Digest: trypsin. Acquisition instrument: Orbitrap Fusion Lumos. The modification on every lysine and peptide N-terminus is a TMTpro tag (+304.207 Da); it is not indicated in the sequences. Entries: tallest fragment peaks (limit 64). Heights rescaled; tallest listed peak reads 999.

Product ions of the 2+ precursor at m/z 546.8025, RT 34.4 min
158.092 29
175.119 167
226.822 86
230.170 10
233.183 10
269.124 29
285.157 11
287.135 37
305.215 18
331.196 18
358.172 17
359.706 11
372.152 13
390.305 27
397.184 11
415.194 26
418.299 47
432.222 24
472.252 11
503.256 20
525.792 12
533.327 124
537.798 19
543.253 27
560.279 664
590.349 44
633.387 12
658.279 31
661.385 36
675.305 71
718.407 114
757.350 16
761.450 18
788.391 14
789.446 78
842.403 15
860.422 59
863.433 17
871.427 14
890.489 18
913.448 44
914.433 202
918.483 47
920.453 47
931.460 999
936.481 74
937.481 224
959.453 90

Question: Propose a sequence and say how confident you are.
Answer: IDGAGAER [99%]

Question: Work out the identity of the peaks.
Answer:
158.092 → y1-NH3
175.119 → y1
287.135 → y2-NH3
305.215 → intact tag
358.172 → y3-NH3
390.305 → a1
415.194 → y4-NH3
418.299 → b1
432.222 → y4
503.256 → y5
533.327 → b2
537.798 → precursor-H2O 2+
543.253 → y6-NH3
560.279 → y6
590.349 → b3
633.387 → a4
658.279 → y7-NH3
661.385 → b4
675.305 → y7
718.407 → b5
761.450 → a6
789.446 → b6
890.489 → a7
918.483 → b7

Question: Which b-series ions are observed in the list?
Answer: b1, b2, b3, b4, b5, b6 and b7.

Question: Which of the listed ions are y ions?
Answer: y1, y4, y5, y6 and y7.

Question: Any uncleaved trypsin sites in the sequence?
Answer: No missed cleavages.